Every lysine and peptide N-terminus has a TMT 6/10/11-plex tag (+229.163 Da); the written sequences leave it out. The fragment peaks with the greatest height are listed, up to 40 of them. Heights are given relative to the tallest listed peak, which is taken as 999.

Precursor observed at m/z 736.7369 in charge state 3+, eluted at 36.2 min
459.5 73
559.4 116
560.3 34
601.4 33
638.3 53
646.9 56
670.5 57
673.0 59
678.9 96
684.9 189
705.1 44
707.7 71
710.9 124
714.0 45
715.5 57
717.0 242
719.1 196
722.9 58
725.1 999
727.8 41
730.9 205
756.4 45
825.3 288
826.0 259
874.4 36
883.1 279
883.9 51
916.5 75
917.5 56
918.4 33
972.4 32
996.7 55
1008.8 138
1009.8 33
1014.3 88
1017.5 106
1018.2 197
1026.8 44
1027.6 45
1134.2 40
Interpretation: IEESIDRVYSLDDIRR - 0.90
Modified residues: only the fixed ones; Calculated monoisotopic mass: 2207.1749 Da; Cleavages seen: 6 of 15; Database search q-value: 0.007; Protein: DNA replication licensing factor MCM6 (MCM6, Q14566); Protein positions: 559-574; Species: Homo sapiens; Order not fixed by the main ion series: I1-E3, S4-D6, R7-Y9, S10-D12, I14-R15
What each peak is: 825.3 b12^2 | 883.1 b13^2 | 730.9 precursor-H2O^3 | 1008.8 b15-H2O^2 | 559.4 y4 | 1017.5 b15^2 | 678.9 b15^3 | 916.5 b6 | 917.5 b6+i | 646.9 y10^2 | 874.4 y7 | 560.3 y4+i | 601.4 b3

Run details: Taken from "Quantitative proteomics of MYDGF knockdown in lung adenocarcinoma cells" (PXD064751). The sample is from Homo sapiens. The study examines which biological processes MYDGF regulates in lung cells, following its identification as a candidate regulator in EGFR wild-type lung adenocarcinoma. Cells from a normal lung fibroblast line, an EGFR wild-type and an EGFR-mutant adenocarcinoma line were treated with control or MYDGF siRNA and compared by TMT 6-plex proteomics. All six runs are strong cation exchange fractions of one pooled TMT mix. Protein digestion was performed with trypsin. Mass spectrometer: Orbitrap Fusion Lumos. Fragmentation method: CID. MS2 resolution: low (0.5 m/z tolerance).